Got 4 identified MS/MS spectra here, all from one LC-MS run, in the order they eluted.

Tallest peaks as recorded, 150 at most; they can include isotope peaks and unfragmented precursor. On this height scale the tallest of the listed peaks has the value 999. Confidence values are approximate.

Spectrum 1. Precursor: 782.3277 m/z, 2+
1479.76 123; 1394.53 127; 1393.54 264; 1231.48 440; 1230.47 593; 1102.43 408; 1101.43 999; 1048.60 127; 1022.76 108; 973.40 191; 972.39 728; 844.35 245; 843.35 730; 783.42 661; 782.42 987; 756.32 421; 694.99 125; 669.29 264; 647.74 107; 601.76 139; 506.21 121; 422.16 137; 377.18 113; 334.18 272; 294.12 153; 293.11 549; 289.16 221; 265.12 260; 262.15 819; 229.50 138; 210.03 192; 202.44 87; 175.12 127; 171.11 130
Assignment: GLYEEESSYEDSR
Conf.: high, 99%
Other candidates: nothing close
Modified residues: none | Explained intensity: 68% | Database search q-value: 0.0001
Peak annotations:
b2: 171.11
y1: 175.12
y2: 262.15
YE-28 internal: 265.12
YE internal: 293.11
YE internal M+1: 294.12
b3: 334.18
y3: 377.18
y5: 669.29
y6: 756.32
y7: 843.35
y8: 972.39
y8 M+1: 973.40
y9: 1101.43
y9 M+1: 1102.43
y10: 1230.47
y10 M+1: 1231.48
y11: 1393.54
y11 M+1: 1394.53

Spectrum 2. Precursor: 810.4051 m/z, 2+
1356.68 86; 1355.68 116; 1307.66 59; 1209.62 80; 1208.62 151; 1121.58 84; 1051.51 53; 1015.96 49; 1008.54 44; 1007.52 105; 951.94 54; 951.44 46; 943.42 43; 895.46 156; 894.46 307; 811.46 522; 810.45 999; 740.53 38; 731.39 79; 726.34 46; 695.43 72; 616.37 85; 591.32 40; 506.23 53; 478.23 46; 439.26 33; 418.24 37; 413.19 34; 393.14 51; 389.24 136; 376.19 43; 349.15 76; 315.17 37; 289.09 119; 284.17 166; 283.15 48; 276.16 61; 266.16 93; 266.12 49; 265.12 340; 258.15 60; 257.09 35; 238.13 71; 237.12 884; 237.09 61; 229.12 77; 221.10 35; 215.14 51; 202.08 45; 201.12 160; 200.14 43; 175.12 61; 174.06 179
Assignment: TYFSNIYDNILEK
Conf.: high, 99%
Other candidates: nothing close
Modified residues: none | Explained intensity: 47% | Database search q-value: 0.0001
Peak annotations:
SN internal: 202.08
a2: 237.12
a2 M+1: 238.13
y2-18: 258.15
b2: 265.12
b2 M+1: 266.12
y2: 276.16
FSN internal: 349.15
y3: 389.24
YDN internal: 393.14
SNIY internal: 478.23
NIYD internal: 506.23
y5: 616.37
b6: 726.34
y6: 731.39
y7: 894.46
y7 M+1: 895.46
y9: 1121.58
y10: 1208.62
y10 M+1: 1209.62
y11: 1355.68
y11 M+1: 1356.68

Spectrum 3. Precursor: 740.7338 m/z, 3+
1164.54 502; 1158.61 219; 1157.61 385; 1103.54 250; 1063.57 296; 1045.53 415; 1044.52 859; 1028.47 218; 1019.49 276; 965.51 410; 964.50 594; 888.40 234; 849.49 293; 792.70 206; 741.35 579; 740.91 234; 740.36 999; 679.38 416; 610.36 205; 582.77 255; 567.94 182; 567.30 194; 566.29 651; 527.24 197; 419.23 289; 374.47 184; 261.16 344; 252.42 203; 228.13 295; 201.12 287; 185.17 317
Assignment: KLGGTIEDTEIVDGLIFTGNK
Conf.: fairly high, 90%
Other candidates: nothing close
Modified residues: none | Explained intensity: 48% | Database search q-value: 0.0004
Peak annotations:
LGG internal: 228.13
y2: 261.16
y4: 419.23
y5: 566.29
y5 M+1: 567.30
y6: 679.38
y8: 849.49
y9: 964.50
y9 M+1: 965.51
b10: 1044.52
y10: 1063.57
b11: 1157.61
b11 M+1: 1158.61

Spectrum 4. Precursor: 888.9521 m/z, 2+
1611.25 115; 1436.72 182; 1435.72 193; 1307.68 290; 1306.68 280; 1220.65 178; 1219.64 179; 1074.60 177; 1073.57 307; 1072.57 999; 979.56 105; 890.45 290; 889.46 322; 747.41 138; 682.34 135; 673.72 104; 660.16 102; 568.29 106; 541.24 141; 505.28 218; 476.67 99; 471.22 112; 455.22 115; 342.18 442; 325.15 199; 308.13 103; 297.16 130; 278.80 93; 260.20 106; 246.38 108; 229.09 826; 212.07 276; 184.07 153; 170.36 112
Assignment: NNLESFPLDELNMLK
Conf.: high, 99%
Other candidates: nothing close
Modified residues: none | Explained intensity: 66% | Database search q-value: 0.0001
Peak annotations:
b2-17: 212.07
b2: 229.09
y2: 260.20
b3-17: 325.15
b3: 342.18
b4: 471.22
y4: 505.28
y6: 747.41
y9: 1072.57
y9 M+1: 1073.57
y10: 1219.64
y10 M+1: 1220.65
y11: 1306.68
y11 M+1: 1307.68
y12: 1435.72
y12 M+1: 1436.72

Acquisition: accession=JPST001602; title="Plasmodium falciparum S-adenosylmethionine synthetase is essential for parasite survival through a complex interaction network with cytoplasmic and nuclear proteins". The digest was prepared with trypsin. The experiment used HCD for fragmentation.